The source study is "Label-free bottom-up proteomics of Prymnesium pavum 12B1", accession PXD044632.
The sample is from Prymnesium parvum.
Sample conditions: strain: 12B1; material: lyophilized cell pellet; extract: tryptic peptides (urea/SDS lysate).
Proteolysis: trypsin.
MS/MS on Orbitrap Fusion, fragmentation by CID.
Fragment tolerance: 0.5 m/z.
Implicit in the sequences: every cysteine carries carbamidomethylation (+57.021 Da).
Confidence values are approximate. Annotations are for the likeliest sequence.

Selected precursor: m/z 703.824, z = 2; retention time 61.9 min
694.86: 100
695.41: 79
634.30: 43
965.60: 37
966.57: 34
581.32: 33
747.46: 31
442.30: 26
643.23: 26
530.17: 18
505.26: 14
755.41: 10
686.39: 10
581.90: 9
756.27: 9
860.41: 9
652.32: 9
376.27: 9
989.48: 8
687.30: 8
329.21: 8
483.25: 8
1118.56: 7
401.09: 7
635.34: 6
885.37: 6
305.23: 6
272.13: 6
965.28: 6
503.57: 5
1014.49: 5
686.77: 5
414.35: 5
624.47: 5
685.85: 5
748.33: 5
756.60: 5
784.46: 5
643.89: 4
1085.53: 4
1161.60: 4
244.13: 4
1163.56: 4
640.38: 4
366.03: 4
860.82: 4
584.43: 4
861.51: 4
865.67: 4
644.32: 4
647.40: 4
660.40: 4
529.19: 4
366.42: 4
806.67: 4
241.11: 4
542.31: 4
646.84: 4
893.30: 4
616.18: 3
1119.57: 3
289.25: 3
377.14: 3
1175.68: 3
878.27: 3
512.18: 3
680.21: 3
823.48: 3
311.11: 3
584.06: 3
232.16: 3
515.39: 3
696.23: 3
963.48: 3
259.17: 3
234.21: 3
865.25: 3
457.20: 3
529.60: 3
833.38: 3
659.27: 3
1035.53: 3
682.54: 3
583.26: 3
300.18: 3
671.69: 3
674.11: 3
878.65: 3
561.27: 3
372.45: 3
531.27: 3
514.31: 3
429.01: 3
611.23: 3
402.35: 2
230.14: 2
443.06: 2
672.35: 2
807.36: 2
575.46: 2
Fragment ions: 234.21 -> y2, 305.23 -> y3, 376.27 -> y4, 505.26 -> y5, 634.30 -> y6, 747.46 -> y7, 860.41 -> y8, 989.48 -> y9, 1118.56 -> y10, 272.13 -> b2-NH3, 401.09 -> b3-NH3, 529.19 -> b4-H2O, 530.17 -> b4-NH3, 643.23 -> b5-NH3, 755.41 -> b6-H2O, 885.37 -> b7-NH3, 1014.49 -> b8-NH3, 1085.53 -> b9-NH3, 694.86 -> prec-H2O²⁺, 531.27 -> b4-NH3 iso1, 635.34 -> y6 iso1, 748.33 -> y7 iso1, 1119.57 -> y10 iso1
Assignment: QCEELLEEAASK (secure)
Mods: only the fixed ones; Chemical formula: C57H95N15O24S; Share of listed intensity explained: 40%; Cleavages seen: 9 of 11; Precursor neutral mass: 1405.633 Da